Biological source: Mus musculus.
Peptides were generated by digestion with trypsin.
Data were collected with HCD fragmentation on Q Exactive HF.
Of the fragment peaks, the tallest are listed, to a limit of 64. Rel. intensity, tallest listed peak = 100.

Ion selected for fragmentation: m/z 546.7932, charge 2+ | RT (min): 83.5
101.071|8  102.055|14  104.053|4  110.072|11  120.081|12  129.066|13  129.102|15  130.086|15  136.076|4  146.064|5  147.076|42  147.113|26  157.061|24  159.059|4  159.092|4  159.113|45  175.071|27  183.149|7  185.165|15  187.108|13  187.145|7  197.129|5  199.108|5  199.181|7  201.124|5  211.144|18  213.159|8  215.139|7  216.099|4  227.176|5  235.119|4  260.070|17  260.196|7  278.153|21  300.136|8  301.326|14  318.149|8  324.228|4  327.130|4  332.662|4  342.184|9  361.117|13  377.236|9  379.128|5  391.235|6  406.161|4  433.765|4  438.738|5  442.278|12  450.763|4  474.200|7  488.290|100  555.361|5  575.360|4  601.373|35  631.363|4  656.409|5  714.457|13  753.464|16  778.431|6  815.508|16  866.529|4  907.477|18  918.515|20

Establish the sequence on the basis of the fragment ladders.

A neutral mass of 1091.572 Da follows from the precursor at m/z 546.7932 with charge 2+.

y series, read from the C-terminus, beginning at water plus a proton (19.018):
y1 147.113: +128.095 = K
y2 278.153: +131.040 = M
y3 391.235: +113.082 = L/I
y4 488.290: +97.055 = P
y5 601.373: +113.083 = L/I
y6 714.457: +113.084 = L/I
y7 815.508: +101.051 = T
y8 918.515: +103.007 = C
End of the y ladder to MH+: 174.06 = possibly A + C, or S + S

b series, read from the N-terminus, beginning at a proton (1.007):
b2 175.071: +174.064 = possibly A + C, or S + S
b4 379.128: +204.057 = possibly C + T, or G + M(+15.99)

From these steps alone: [174.064 Da]CTLLPLMK. Read L as L or I.

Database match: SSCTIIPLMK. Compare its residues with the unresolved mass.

SS weighs 174.064, for the gap of 174.064.
The peptide's calculated mass is 1091.572 Da.

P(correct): 0.99
Labelled peaks: Imm-M = 104.05, y1-H2O = 129.10, y1-NH3 = 130.09, a2 = 147.08, y1 = 147.11, b2-H2O = 157.06, b2 = 175.07, internal IP-CO = 183.15, internal TI-CO = 187.15, internal TI-H2O = 197.13, internal II-CO = 199.18, internal IP = 211.14, internal TI = 215.14, internal II = 227.18, b3-H2O = 260.07, y2 = 278.15, internal CTI-H2O = 300.14, internal CTI = 318.15, internal IIP = 324.23, internal PLM = 342.18, b4-H2O = 361.12, b4 = 379.13, y3 = 391.24, b5-H2O = 474.20, y4 = 488.29, y5 = 601.37, y6 = 714.46, y7 = 815.51, y8 = 918.52
Another precursor seems to contribute: EPLPTLPLGR (2+), giving y4 = 442.28, y5 = 555.36, y6 = 656.41, y7 = 753.46